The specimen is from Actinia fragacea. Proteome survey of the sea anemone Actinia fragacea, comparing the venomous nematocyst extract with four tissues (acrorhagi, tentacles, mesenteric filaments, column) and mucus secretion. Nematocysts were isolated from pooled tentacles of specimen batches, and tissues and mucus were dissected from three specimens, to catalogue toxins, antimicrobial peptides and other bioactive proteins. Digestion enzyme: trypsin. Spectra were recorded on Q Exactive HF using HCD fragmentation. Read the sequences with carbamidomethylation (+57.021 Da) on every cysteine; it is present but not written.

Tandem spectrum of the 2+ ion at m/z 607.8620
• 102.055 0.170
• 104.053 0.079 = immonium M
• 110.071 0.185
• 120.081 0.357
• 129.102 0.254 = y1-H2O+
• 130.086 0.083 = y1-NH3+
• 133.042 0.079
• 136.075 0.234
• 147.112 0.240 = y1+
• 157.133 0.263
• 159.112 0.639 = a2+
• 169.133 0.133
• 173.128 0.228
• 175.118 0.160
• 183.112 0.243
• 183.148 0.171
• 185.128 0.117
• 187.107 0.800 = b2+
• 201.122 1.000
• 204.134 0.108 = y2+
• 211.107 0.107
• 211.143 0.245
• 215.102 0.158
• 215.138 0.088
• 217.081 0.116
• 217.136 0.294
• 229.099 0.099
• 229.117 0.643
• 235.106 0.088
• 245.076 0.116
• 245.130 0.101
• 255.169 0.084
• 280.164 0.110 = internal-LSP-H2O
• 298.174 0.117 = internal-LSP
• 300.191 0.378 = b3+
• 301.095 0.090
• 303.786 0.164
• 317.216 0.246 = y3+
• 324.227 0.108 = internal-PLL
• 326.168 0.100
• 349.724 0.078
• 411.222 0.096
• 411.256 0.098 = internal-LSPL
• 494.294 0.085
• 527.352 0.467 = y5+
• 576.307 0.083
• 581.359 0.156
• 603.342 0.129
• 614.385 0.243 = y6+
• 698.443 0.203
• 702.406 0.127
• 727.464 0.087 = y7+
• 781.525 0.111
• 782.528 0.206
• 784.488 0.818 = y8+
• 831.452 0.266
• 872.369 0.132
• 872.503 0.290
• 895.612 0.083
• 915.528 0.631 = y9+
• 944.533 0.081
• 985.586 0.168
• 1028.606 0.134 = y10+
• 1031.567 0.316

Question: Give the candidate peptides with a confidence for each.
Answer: SVIMGLSPLLGK (0.99)

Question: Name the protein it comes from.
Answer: Serine/threonine-protein phosphatase 2A 65 kDa regulatory subunit A alpha isoform-like (LOC116298252, A0A6P8IC47, Actinia tenebrosa), residues 347 to 358.

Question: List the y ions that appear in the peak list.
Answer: y1, y2, y3, y5, y6, y7, y8, y9 and y10.